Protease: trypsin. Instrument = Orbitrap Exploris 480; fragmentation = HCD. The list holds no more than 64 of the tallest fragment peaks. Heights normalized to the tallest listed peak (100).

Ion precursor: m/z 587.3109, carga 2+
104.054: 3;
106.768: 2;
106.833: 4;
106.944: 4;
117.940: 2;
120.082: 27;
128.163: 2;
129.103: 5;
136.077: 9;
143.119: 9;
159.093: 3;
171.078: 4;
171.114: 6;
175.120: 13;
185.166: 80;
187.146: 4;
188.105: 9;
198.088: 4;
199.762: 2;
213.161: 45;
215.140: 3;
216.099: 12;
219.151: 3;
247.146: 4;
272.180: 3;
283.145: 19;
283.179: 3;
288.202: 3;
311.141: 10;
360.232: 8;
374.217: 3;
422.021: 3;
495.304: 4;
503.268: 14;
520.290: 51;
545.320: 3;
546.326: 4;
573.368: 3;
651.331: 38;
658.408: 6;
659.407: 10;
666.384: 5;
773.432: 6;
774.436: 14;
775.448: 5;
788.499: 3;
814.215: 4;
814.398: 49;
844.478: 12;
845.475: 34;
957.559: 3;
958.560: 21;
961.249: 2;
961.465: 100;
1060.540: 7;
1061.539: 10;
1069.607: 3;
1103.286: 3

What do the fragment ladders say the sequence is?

Precursor m/z = 587.3109, charge = 2+, neutral mass = 1172.607 Da.

y series, C-terminal residue first, counted from water plus a proton (19.018):
y1 175.120: +156.102 = R
y(n) 520.290: +345.170 = a gap (residues unknown)
y(n) 651.331: +131.041 = M
y(n) 814.398: +163.067 = Y
y(n) 961.465: +147.067 = F
y(n) 1060.540: +99.075 = V
From the final y ion to the whole peptide (MH+): 113.07 = L/I

b ladder, read from the N-terminal end, beginning with a proton (1.007):
b2 213.161: +212.154 = maybe L/I + V; order not shown
b3 360.232: +147.071 = F

These singly charged ions give only part of the sequence: LVFYM[345.170 Da]R. I and L are not distinguished.

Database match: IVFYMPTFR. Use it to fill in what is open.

- PTF: calculated 345.169, observed 345.170
The whole peptide comes to 1172.605 Da, against 1172.607 measured.

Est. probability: 99%
Peaks accounted for: 104.05 [imm(M)], 120.08 [imm(F)], 136.08 [imm(Y)], 175.12 [y1], 185.17 [a2], 213.16 [b2], 219.15 [int. VF-CO], 247.15 [int. VF], 283.15 [int. FY-CO], 311.14 [int. FY], 360.23 [b3], 503.27 [y4-NH3], 520.29 [y4], 651.33 [y5], 814.40 [y6], 961.47 [y7], 1060.54 [y8]
Probable co-eluting peptide: NTLADLAWLR (2+, m/z 586.83): 216.10 [b2], 288.20 [y2], 545.32 [y4], 658.41 [y5], 773.43 [y6], 957.56 [y8]